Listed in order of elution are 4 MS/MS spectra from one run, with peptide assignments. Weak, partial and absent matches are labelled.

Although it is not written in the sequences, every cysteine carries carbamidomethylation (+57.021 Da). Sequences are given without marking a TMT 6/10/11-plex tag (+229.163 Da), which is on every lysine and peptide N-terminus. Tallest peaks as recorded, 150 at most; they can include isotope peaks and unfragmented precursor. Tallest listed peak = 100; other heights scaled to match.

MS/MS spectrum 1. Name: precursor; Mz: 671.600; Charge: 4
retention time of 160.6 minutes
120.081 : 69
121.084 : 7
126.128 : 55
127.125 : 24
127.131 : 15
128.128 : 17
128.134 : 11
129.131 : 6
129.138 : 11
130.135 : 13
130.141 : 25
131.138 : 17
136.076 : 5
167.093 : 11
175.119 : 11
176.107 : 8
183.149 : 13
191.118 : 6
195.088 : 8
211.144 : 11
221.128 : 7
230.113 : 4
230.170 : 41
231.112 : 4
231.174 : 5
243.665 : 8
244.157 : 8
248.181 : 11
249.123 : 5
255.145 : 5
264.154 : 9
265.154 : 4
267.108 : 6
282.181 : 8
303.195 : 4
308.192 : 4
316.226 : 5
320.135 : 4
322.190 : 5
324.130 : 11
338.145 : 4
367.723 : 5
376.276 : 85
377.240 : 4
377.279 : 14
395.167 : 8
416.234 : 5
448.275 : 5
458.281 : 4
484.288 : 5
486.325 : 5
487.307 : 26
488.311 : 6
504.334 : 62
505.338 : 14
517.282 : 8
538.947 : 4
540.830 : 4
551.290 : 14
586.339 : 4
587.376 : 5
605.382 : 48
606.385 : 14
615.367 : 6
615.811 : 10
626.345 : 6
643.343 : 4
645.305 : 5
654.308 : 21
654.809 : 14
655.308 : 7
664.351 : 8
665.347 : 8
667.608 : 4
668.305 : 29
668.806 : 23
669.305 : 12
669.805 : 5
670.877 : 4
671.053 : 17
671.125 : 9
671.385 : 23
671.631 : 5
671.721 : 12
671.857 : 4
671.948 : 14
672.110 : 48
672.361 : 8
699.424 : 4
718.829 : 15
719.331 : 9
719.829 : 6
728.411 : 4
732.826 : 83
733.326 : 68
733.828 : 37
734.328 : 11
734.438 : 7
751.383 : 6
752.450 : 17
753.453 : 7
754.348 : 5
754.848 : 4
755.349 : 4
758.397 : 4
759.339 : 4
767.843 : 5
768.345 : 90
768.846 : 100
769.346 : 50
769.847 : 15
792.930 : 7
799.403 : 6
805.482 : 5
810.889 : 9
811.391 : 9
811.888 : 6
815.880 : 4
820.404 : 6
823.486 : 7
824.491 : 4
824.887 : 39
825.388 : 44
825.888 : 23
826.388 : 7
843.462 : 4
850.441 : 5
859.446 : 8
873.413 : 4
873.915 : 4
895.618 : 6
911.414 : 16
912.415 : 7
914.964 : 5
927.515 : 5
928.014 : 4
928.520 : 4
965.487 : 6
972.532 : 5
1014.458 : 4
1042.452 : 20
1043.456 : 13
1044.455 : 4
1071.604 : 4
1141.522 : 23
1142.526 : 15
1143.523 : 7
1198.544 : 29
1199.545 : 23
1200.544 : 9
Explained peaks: y_1+ (376.276) | y_2+ (504.334) | y_3+ (605.382) | y_3++ (303.195) | y_4+ (752.450) | y_5+ (823.486) | b_2+ (416.234) | b_3+ (517.282) | b_4+ (664.351) | b_5+ (751.383) | b_6+ (911.414) | b_7+ (1042.452) | b_8+ (1141.522) | b_9+ (1198.544) | b_10++ (668.305) | b_11++ (732.826) | b_12++ (768.345) | b_13++ (824.887) | b_14++ (873.413) | y_2-H2O+ (486.325) | y_2-NH3+ (487.307) | y_2-NH3++ (244.157) | y_3-H2O+ (587.376) | y_4-H2O+ (734.438) | y_4-H2O++ (367.723) | y_5-H2O+ (805.482) | b_12-H2O++ (759.339) | b_13-H2O++ (815.880) | a_7+ (1014.458) | int. GH-CO (167.093) | int. LP-CO (183.149) | int. GH (195.088) | int. LP (211.144) | int. TF-CO (221.128) | int. TQ (230.113) | int. TF-H2O (231.112) | int. TF (249.123) | int. HE (267.108) | int. ALP (282.181) | int. HEA-H2O (320.135) | int. GHE (324.130) | int. HEA (338.145) | int. GHEA (395.167) | imm(F) (120.081) | tag ion (230.170) | tag reporter (126.128) | tag reporter (127.125) | tag reporter (127.131) | tag reporter (128.128) | tag reporter (128.134) | tag reporter (129.131) | tag reporter (129.138) | tag reporter (130.135) | tag reporter (130.141) | tag reporter (131.138) | imm(F) isotope (121.084) | tag ion isotope (231.174) | y_1+ isotope (377.279) | y_2-NH3+ isotope (488.311) | y_2+ isotope (505.338) | y_3+ isotope (606.385) | b_10++ isotope (668.806) | b_10++ 2nd isotope (669.305) | b_10++ 3rd isotope (669.805) | b_11++ isotope (733.326) | b_11++ 2nd isotope (733.828) | b_11++ 3rd isotope (734.328) | y_4+ isotope (753.453) | b_12++ isotope (768.846) | b_12++ 2nd isotope (769.346) | b_12++ 3rd isotope (769.847) | y_5+ isotope (824.491) | b_13++ isotope (825.388) | b_13++ 2nd isotope (825.888) | b_13++ 3rd isotope (826.388) | b_14++ isotope (873.915) | b_6+ isotope (912.415) | b_7+ isotope (1043.456) | b_7+ 2nd isotope (1044.455) | b_8+ isotope (1142.526) | b_8+ 2nd isotope (1143.523) | b_9+ isotope (1199.545) | b_9+ 2nd isotope (1200.544)
Potential peptides:
* GETFSCMVGHEALPLAFTQK with an M+2 precursor [very strong, 99%]
Molecular formula: C114[13C]8H191N27[15N]2O34S2

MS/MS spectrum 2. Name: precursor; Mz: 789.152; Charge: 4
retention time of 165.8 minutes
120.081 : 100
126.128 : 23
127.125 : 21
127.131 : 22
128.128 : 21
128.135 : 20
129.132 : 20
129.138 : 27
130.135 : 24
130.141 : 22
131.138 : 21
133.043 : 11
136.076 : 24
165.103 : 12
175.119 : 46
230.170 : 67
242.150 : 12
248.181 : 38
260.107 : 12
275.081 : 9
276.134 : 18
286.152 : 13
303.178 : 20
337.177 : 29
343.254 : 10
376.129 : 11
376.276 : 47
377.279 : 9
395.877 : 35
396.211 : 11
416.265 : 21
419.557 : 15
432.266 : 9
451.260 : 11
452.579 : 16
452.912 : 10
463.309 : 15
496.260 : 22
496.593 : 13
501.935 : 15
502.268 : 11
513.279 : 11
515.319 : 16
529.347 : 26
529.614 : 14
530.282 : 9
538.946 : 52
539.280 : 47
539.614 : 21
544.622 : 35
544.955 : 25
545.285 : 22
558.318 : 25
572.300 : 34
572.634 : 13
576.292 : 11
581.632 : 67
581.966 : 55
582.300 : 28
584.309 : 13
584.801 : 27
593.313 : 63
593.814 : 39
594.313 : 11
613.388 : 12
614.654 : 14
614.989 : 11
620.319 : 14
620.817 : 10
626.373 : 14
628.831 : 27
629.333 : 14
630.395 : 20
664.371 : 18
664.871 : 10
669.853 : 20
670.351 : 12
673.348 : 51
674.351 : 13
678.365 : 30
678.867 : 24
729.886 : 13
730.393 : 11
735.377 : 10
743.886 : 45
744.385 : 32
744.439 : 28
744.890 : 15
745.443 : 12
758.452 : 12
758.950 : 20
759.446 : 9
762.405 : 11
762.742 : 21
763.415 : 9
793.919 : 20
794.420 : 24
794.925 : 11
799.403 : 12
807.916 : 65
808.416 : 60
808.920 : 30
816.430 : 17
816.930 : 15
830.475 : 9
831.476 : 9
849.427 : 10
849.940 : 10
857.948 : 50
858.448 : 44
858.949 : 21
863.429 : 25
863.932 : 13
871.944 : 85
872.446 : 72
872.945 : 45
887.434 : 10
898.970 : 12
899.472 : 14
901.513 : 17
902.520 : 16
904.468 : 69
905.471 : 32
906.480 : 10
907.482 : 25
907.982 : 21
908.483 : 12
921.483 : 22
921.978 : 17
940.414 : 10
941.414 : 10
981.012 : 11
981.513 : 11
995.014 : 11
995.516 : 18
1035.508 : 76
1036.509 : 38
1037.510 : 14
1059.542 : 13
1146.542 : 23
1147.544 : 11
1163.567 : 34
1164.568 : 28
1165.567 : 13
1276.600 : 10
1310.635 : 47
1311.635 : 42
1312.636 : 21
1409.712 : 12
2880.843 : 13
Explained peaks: y_1+ (175.119) | y_2+ (303.178) | y_3+ (416.265) | y_4+ (529.347) | y_5+ (630.395) | y_6+ (744.439) | y_7+ (904.468) | y_8+ (1035.508) | y_9+ (1163.567) | y_10+ (1310.635) | y_11+ (1409.712) | b_3+ (558.318) | b_4+ (673.348) | b_4++ (337.177) | b_8++ (593.313) | b_8+++ (395.877) | b_9++ (628.831) | b_9+++ (419.557) | b_10++ (678.365) | b_10+++ (452.579) | b_11++ (743.886) | b_11+++ (496.260) | b_12++ (807.916) | b_12+++ (538.946) | b_13++ (871.944) | b_13+++ (581.632) | b_14++ (921.483) | b_14+++ (614.654) | b_15++ (995.014) | y_2-NH3+ (286.152) | y_7-NH3+ (887.434) | y_9-NH3+ (1146.542) | b_8-H2O++ (584.309) | b_8-NH3++ (584.801) | b_9-NH3++ (620.319) | b_10-NH3++ (669.853) | b_11-NH3++ (735.377) | b_12-NH3++ (799.403) | b_13-NH3++ (863.429) | int. LQ (242.150) | int. MQ (260.107) | int. CN (275.081) | int. FQ (276.134) | int. CNT (376.129) | int. DLRQ (513.279) | imm(F) (120.081) | imm(C(cam)) (133.043) | tag ion (230.170) | tag reporter (126.128) | tag reporter (127.125) | tag reporter (127.131) | tag reporter (128.128) | tag reporter (128.135) | tag reporter (129.132) | tag reporter (129.138) | tag reporter (130.135) | tag reporter (130.141) | tag reporter (131.138) | b_8+++ isotope (396.211) | b_10+++ isotope (452.912) | b_11+++ isotope (496.593) | b_12+++ isotope (539.280) | b_12+++ 2nd isotope (539.614) | b_13+++ isotope (581.966) | b_13+++ 2nd isotope (582.300) | b_8++ isotope (593.814) | b_8++ 2nd isotope (594.313) | b_14+++ isotope (614.989) | b_9-NH3++ isotope (620.817) | b_9++ isotope (629.333) | b_10-NH3++ isotope (670.351) | b_4+ isotope (674.351) | b_10++ isotope (678.867) | b_11++ isotope (744.385) | b_11++ 2nd isotope (744.890) | y_6+ isotope (745.443) | b_12++ isotope (808.416) | b_12++ 2nd isotope (808.920) | b_13-NH3++ isotope (863.932) | b_13++ isotope (872.446) | b_13++ 2nd isotope (872.945) | y_7+ isotope (905.471) | y_7+ 2nd isotope (906.480) | b_14++ isotope (921.978) | b_15++ isotope (995.516) | y_8+ isotope (1036.509) | y_8+ 2nd isotope (1037.510) | y_9-NH3+ isotope (1147.544) | y_9+ isotope (1164.568) | y_9+ 2nd isotope (1165.567) | y_10+ isotope (1311.635) | y_10+ 2nd isotope (1312.636)
Potential peptides:
* GRDDLRQDAVMQQVFQMCNTLLQR with an M+2 precursor [very strong, 99%]
Molecular formula: C128[13C]4H220N41[15N]O41S3 | From protein: Serine-protein kinase ATM (ATM, Q13315) | Organism: Homo sapiens

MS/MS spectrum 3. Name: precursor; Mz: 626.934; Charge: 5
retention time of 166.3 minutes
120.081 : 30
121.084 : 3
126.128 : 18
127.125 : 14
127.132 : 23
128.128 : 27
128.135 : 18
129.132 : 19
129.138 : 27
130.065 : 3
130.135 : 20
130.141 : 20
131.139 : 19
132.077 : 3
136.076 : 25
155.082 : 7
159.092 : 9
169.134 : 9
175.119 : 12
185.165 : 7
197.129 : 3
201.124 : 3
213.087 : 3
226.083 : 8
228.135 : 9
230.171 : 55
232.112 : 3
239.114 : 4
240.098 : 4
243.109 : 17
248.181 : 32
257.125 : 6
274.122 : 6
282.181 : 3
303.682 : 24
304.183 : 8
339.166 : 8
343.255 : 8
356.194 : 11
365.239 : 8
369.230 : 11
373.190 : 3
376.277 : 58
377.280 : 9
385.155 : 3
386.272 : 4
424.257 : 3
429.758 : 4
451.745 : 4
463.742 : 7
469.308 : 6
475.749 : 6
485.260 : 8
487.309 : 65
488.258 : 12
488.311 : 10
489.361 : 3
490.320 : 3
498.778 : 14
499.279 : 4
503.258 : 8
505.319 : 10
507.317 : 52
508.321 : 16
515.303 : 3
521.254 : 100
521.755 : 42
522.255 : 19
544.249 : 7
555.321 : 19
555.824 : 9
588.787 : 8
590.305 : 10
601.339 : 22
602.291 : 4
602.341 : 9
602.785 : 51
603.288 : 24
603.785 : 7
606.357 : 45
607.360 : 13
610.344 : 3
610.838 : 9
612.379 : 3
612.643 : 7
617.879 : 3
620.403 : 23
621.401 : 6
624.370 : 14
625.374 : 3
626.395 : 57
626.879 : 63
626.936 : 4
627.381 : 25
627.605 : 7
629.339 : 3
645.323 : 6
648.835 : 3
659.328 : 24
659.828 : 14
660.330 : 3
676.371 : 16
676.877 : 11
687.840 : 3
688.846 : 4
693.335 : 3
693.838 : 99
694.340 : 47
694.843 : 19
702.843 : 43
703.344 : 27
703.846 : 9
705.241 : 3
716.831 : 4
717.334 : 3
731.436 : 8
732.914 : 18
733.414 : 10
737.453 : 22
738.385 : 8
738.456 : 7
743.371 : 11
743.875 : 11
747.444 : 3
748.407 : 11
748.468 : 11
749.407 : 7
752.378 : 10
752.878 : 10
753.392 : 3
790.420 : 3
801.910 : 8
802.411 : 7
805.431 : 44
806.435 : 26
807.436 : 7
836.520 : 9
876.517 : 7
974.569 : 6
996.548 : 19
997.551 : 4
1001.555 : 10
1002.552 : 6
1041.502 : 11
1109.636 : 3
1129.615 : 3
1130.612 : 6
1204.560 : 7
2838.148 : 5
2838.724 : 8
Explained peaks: y_1+ (376.277) | y_2+ (487.309) | y_3+ (624.370) | y_4+ (737.453) | y_4++ (369.230) | y_5+ (836.520) | y_6+ (996.548) | y_6++ (498.778) | y_7+ (1109.636) | y_7++ (555.321) | y_9++ (676.371) | y_10++ (732.914) | b_1+ (386.272) | y_3-H2O+ (606.357) | y_3-H2O++ (303.682) | y_8-H2O++ (610.344) | y_8-NH3++ (610.838) | b_2-CH4SO+ (469.308) | b_7-CH4SO+ (1041.502) | b_7-H2O++ (544.249) | b_8-CH4SO+ (1204.560) | precursor^5 (626.936) | int. LNQ (356.194) | int. LCV (373.190) | imm(Y) (136.076) | tag ion (230.171) | tag reporter (126.128) | tag reporter (127.125) | tag reporter (127.132) | tag reporter (128.128) | tag reporter (128.135) | tag reporter (129.132) | tag reporter (129.138) | tag reporter (130.135) | tag reporter (130.141) | tag reporter (131.139) | y_3-H2O++ isotope (304.183) | y_1+ isotope (377.280) | y_2+ isotope (488.311) | y_6++ isotope (499.279) | y_7++ isotope (555.824) | y_3-H2O+ isotope (607.360) | y_3+ isotope (625.374) | y_9++ isotope (676.877) | y_10++ isotope (733.414) | y_4+ isotope (738.456) | y_6+ isotope (997.551)
Potential peptides:
* RM(ox)PCAEDYLSVVLNQLCVLHE(-h2o)K [very weak, 35%]

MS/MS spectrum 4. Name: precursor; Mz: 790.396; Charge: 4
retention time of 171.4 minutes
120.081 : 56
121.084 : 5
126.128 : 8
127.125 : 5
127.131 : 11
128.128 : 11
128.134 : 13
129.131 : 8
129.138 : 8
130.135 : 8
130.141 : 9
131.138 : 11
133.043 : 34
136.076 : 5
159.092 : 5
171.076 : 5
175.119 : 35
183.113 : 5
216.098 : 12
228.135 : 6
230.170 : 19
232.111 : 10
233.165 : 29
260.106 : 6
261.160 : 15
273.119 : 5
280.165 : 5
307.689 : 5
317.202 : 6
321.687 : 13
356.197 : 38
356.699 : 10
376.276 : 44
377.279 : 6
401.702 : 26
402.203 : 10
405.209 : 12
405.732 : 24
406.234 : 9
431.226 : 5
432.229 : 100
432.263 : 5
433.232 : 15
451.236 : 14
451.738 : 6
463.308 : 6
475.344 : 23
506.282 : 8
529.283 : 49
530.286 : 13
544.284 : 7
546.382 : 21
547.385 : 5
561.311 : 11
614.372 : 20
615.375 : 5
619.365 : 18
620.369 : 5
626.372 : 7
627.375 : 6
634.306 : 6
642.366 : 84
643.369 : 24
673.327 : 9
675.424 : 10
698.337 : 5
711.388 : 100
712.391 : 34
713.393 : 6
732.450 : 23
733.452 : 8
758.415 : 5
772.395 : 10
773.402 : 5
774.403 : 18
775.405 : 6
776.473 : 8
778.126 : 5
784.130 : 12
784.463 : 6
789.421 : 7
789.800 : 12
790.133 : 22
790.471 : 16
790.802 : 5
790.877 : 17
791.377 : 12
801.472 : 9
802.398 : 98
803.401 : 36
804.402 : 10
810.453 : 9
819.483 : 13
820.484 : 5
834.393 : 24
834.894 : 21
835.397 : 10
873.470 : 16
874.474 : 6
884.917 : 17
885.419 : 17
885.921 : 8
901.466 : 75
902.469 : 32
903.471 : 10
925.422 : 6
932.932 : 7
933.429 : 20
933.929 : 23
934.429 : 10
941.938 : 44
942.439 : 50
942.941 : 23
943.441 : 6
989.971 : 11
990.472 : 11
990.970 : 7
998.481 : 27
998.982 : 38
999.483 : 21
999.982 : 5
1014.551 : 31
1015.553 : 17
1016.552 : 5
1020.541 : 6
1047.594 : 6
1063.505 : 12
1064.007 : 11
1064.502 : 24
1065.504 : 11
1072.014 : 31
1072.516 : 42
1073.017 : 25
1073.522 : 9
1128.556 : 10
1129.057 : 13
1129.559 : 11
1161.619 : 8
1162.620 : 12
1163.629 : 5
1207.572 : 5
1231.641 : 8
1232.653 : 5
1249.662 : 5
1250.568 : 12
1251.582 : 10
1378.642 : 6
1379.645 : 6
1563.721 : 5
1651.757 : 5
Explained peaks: y_1+ (175.119) | y_3+ (405.209) | y_4+ (561.311) | y_9++ (634.306) | y_10++ (698.337) | y_13++ (834.393) | y_14++ (884.917) | y_15++ (941.938) | y_16++ (998.481) | y_17++ (1072.014) | y_18++ (1128.556) | b_1+ (317.202) | b_2+ (432.229) | b_3+ (529.283) | b_4+ (642.366) | b_5+ (802.398) | b_6+ (901.466) | b_7+ (1014.551) | b_8+ (1161.619) | y_4-NH3+ (544.284) | y_5-NH3+ (673.327) | y_6-NH3+ (772.395) | y_8-NH3+ (1064.502) | y_10-NH3+ (1378.642) | y_12-NH3+ (1563.721) | y_15-H2O++ (932.932) | y_15-NH3++ (933.429) | y_16-NH3++ (989.971) | a_4+ (614.372) | a_5+ (774.403) | a_6+ (873.470) | int. NT (216.098) | int. LN (228.135) | int. CV-CO (232.111) | int. LF-CO (233.165) | int. CV (260.106) | int. LF (261.160) | int. SGQ (273.119) | imm(F) (120.081) | imm(C(cam)) (133.043) | imm(Y) (136.076) | imm(W) (159.092) | tag ion (230.170) | tag reporter (126.128) | tag reporter (127.125) | tag reporter (127.131) | tag reporter (128.128) | tag reporter (128.134) | tag reporter (129.131) | tag reporter (129.138) | tag reporter (130.135) | tag reporter (130.141) | tag reporter (131.138) | imm(F) isotope (121.084) | b_2+ isotope (433.232) | b_3+ isotope (530.286) | a_4+ isotope (615.375) | b_4+ isotope (643.369) | y_6-NH3+ isotope (773.402) | a_5+ isotope (775.405) | b_5+ isotope (803.401) | b_5+ 2nd isotope (804.402) | y_13++ isotope (834.894) | y_13++ 2nd isotope (835.397) | a_6+ isotope (874.474) | y_14++ isotope (885.419) | y_14++ 2nd isotope (885.921) | b_6+ isotope (902.469) | b_6+ 2nd isotope (903.471) | y_15-NH3++ isotope (933.929) | y_15-NH3++ 2nd isotope (934.429) | y_15++ isotope (942.439) | y_15++ 2nd isotope (942.941) | y_15++ 3rd isotope (943.441) | y_16-NH3++ isotope (990.472) | y_16-NH3++ 2nd isotope (990.970) | y_16++ isotope (998.982) | y_16++ 2nd isotope (999.483) | y_16++ 3rd isotope (999.982) | b_7+ isotope (1015.553) | b_7+ 2nd isotope (1016.552) | y_8-NH3+ isotope (1065.504) | y_17++ isotope (1072.516) | y_17++ 2nd isotope (1073.017) | y_17++ 3rd isotope (1073.522) | y_18++ isotope (1129.057) | y_18++ 2nd isotope (1129.559) | b_8+ isotope (1162.620) | b_8+ 2nd isotope (1163.629) | y_10-NH3+ isotope (1379.645)
Potential peptides:
* SDPLCVLFLNTSGQQWYEVERTER with an M+2 precursor [very strong, 99%]
Molecular formula: C136[13C]4H215N36[15N]O44S | From protein: Copine-3 (CPNE3, O75131) | Organism: Homo sapiens

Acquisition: Biological source: Homo sapiens. Sample details: material: lung tissue; clinical group: never-smoker lung adenocarcinoma without EGFR or ALK alteration; extract: tryptic peptides, high-pH reversed-phase fraction, global proteome; fraction: 7. The peptides result from digestion with trypsin. The mass spectrometer used was Q Exactive, with HCD as the fragmentation method.